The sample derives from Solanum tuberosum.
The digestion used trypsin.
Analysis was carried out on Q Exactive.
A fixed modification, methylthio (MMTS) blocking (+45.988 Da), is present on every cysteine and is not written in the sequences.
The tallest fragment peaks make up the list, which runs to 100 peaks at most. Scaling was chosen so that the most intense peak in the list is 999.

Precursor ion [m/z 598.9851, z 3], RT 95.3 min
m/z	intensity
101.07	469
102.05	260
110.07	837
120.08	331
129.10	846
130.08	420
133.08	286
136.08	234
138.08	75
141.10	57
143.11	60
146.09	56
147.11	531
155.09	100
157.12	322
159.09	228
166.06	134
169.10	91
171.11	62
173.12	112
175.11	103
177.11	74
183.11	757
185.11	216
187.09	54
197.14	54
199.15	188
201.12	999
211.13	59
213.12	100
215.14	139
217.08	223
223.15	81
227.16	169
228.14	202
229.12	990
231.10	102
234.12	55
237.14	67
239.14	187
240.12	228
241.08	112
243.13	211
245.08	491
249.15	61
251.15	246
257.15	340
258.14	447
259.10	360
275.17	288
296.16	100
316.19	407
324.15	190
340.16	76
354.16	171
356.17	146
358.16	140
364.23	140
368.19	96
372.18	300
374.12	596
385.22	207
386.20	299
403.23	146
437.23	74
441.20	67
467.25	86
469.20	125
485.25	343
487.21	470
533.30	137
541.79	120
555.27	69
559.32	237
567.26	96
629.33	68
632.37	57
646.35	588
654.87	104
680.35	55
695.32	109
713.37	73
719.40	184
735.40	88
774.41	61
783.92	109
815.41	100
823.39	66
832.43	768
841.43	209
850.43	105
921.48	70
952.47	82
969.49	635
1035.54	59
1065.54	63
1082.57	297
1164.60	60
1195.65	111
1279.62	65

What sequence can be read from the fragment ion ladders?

Precursor m/z 598.9851, charge 3+, neutral mass 1793.933 Da.

y-ion ladder, read starting at the C-terminus, from H2O plus a proton (19.018):
y1 147.11: +128.09 = K
y2 275.17: +128.06 = Q
y3 403.23: +128.06 = Q
y? 559.32: +156.09 = maybe R, or G + V; order not shown
y? 646.35: +87.03 = S
y? 832.43: +186.08 = W
y? 969.49: +137.06 = H
y? 1082.57: +113.08 = L/I
y? 1195.65: +113.08 = L/I
Delta mass, final y ion to intact peptide (MH+): 599.29 = a gap of unknown composition

The b series goes from the N-terminus, and its starting value is a proton (1.007):
b2 229.12: +228.11 = maybe D + L/I, or E + V, or M + P; order not shown
b3 358.16: +129.04 = E
b4 487.21: +129.05 = E
b6 713.37: +226.16 = perhaps L/I + L/I

From b 487.21, y 1195.65 and the neutral mass: 113.09 = L/I

That gives [228.11]EELLLHWS[156.09]QQK; these steps do not settle the rest. Any L could be I.

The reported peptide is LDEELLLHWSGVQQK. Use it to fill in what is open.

228.11 = LD (calculated 228.111)
156.09 = GV (calculated 156.090)
The peptide's calculated mass is 1793.931 Da.

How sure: 0.99
Fragment annotation: Imm-E (102.05), Imm-H (110.07), y1 (147.11), Imm-W (159.09), a2 (201.12), internal EL-28 (215.14), b2 (229.12), internal EL (243.13), y2-17 (258.14), y2 (275.17), internal HW (324.15), b3-18 (340.16), b3 (358.16), internal LLH (364.23), internal EEL (372.18), internal DEE (374.12), y3-18 (385.22), y3-17 (386.20), y3 (403.23), internal LHW (437.23), y8(2+) (485.25), b4 (487.21), y9(2+) (541.79), y5 (559.32), y6-17 (629.33), y6 (646.35), y11(2+) (654.87), b6 (713.37), y12(2+) (719.40), y13(2+) (783.92), y7-17 (815.41), y7 (832.43), y14(2+) (841.43), y8-17 (952.47), y8 (969.49), y9-17 (1065.54), y9 (1082.57), y10 (1195.65)